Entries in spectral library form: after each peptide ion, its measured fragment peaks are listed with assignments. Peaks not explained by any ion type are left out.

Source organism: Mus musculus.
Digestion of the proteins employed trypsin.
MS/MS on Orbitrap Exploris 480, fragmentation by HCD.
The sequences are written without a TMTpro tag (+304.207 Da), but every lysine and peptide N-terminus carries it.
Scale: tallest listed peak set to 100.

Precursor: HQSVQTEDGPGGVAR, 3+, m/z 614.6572
158.0938 = 12 (y1-NH3+)
175.1205 = 65 (y1+)
212.1048 = 10 (internal GPG)
221.6420 = 12 (b1++)
228.1364 = 8 (internal VQ)
229.1315 = 8 (y2-NH3+)
246.1585 = 14 (y2+)
285.6722 = 63 (b2++)
305.2162 = 14 (whole tag)
320.1831 = 88 (b3-H2O++)
329.1884 = 100 (b3++)
369.7178 = 26 (b4-H2O++)
378.7236 = 12 (b4++)
402.2495 = 7 (y4+)
414.2819 = 22 (a1+)
442.2772 = 81 (b1+)
442.7533 = 13 (b5++)
459.2710 = 13 (y5+)
556.3270 = 19 (y6+)
570.3374 = 22 (b2+)
596.3206 = 9 (y7-NH3+)
606.3132 = 18 (b8-H2O++)
639.3581 = 14 (b3-H2O+)
657.3701 = 23 (b3+)
728.3748 = 35 (y8+)
728.4428 = 7 (a4+)
738.4275 = 10 (b4-H2O+)
756.4405 = 14 (b4+)
839.4063 = 11 (y9-H2O+)
857.4188 = 32 (y9+)
958.4673 = 51 (y10+)
1068.5170 = 13 (y11-H2O+)
1069.4990 = 17 (y11-NH3+)
1086.5259 = 22 (y11+)
Posterior probability: 99%

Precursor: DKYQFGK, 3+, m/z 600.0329
136.0769 = 24 (imm. Y)
305.2163 = 76 (whole tag)
420.2447 = 69 (b1+)
426.7789 = 18 (b2++)
451.3237 = 70 (y1+)
508.3109 = 32 (b3++)
508.3461 = 85 (y2+)
572.3411 = 49 (b4++)
655.4153 = 100 (y3+)
689.9279 = 26 (y6++)
766.4485 = 20 (y4-NH3+)
783.4777 = 29 (y4+)
946.5421 = 27 (y5+)
Posterior probability: 99%

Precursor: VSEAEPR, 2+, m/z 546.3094
158.0938 = 20 (y1-NH3+)
175.1204 = 45 (y1+)
255.1475 = 24 (y2-NH3+)
272.1743 = 100 (y2+)
298.1425 = 5 (internal AEP)
305.2165 = 17 (whole tag)
404.2870 = 11 (b1+)
472.2553 = 13 (y4+)
592.3683 = 4 (a3+)
620.3620 = 11 (b3+)
691.4019 = 13 (b4+)
792.4501 = 5 (a5+)
820.4437 = 19 (b5+)
Posterior probability: 90%

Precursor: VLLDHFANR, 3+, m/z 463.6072
120.0817 = 84 (imm. F)
158.0938 = 14 (y1-NH3+)
175.1204 = 100 (y1+)
225.1003 = 14 (internal DH-CO)
253.0951 = 20 (internal DH)
272.1377 = 14 (y2-NH3+)
289.1643 = 8 (y2+)
305.2164 = 37 (whole tag)
322.6694 = 17 (y5++)
343.1750 = 8 (y3-NH3+)
360.2021 = 34 (y3+)
376.2906 = 25 (a1+)
404.2860 = 87 (b1+)
507.2717 = 70 (y4+)
517.3717 = 49 (b2+)
630.4553 = 9 (b3+)
644.3307 = 42 (y5+)
745.4839 = 33 (b4+)
Posterior probability: 99%